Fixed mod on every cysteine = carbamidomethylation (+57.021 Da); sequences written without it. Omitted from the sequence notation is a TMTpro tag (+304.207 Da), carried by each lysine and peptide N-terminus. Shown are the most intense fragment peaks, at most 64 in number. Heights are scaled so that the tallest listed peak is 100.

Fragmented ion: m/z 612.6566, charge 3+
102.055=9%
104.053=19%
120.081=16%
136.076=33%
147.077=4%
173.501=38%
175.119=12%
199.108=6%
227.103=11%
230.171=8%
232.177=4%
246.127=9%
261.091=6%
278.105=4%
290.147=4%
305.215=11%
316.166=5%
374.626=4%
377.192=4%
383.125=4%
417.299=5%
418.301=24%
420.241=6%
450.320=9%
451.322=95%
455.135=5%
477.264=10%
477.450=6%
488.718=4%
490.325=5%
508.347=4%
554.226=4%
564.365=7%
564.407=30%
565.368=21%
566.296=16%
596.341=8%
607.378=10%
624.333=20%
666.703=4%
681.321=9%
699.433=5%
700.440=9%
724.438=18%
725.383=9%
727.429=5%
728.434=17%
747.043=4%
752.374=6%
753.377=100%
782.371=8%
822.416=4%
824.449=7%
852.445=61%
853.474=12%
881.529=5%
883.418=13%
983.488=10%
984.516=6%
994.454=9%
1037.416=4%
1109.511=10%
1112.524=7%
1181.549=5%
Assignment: DGFEVMECIK
Chance of being right: 0.99
Alternative assignments: none
Modified residues: only the fixed ones | Monoisotopic mass: 1834.9454 Da | Error: +1.4 ppm | Matched intensity: 54% | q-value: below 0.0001 | Species: Mus musculus | Order not shown by the fragments: none
Annotated peaks:
b4 753.377
y1 451.322
b5 852.445
y2 564.407
b3 624.333
immonium M 104.053
y3 724.438
immonium F 120.081
y4 853.474
intact tag 305.215
b6 983.488
b2 477.264
immonium E 102.055
a4 725.383
a3 596.341
a5 824.449
b7 1112.524
ME internal 261.091
b1 420.241
y5 984.516

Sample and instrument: Organism of origin: Mus musculus. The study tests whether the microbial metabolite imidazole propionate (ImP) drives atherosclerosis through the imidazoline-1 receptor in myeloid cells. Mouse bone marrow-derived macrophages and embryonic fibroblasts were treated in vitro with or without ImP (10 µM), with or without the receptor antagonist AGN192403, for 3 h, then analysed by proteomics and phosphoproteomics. The digestion used trypsin. Acquisition details: instrument Orbitrap Fusion, fragmentation HCD.